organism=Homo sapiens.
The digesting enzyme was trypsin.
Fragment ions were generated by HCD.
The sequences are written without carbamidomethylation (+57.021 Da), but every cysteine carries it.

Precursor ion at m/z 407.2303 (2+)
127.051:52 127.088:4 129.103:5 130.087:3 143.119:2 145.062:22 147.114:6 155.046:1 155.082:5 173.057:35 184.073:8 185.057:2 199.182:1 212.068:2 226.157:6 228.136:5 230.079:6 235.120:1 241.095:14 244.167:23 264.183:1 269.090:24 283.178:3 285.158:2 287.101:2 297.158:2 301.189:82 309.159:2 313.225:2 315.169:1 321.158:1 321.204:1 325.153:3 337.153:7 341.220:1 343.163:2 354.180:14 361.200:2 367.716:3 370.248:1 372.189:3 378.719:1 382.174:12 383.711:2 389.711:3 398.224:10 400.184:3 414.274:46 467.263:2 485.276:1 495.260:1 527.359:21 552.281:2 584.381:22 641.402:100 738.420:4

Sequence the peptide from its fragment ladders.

Precursor m/z 407.2303, charge 2+, neutral mass 812.446 Da.

Reading from the C-terminal end, the y series starts at water plus a proton (19.018):
y1 147.114: +128.096 = K
y2 244.167: +97.053 = P
y3 301.189: +57.022 = G
y4 414.274: +113.085 = L/I
y5 527.359: +113.085 = L/I
y6 584.381: +57.022 = G
y7 641.402: +57.021 = G
Whole peptide (MH+) minus the last y ion: 172.05 = a gap, perhaps D + G

b ions read from the N-terminal end; the starting point is a proton (1.007):
b2 173.057: +172.050 = a gap, perhaps D + G
b3 230.079: +57.022 = G
b4 287.101: +57.022 = G
b5 400.184: +113.083 = L/I

Together the steps give {172.050}GGLLGPK, with each open stretch written as its mass. L stands for leucine or isoleucine, which have the same mass.

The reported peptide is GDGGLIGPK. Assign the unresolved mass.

- GD: calculated 172.048, observed 172.050
Calculated mass 812.439 Da; observed 812.446 Da.

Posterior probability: 99%
What each peak is: 127.088 [int GP-CO] | 129.103 [y1-H2O] | 130.087 [y1-NH3] | 145.062 [a2] | 147.114 [y1] | 155.046 [b2-H2O] | 155.082 [int GP] | 173.057 [b2] | 212.068 [b3-H2O] | 226.157 [y2-H2O] | 228.136 [int GGL] | 230.079 [b3] | 244.167 [y2] | 264.183 [y5^2+] | 269.090 [b4-H2O] | 283.178 [y3-H2O] | 287.101 [b4] | 301.189 [y3] | 321.204 [y7^2+] | 341.220 [int GGLI] | 343.163 [int DGGL] | 372.189 [a5] | 378.719 [y8^2+] | 382.174 [b5-H2O] | 398.224 [precursor-H2O^2+] | 400.184 [b5] | 414.274 [y4] | 495.260 [b6-H2O] | 527.359 [y5] | 552.281 [b7-H2O] | 584.381 [y6] | 641.402 [y7] | 738.420 [y8-H2O]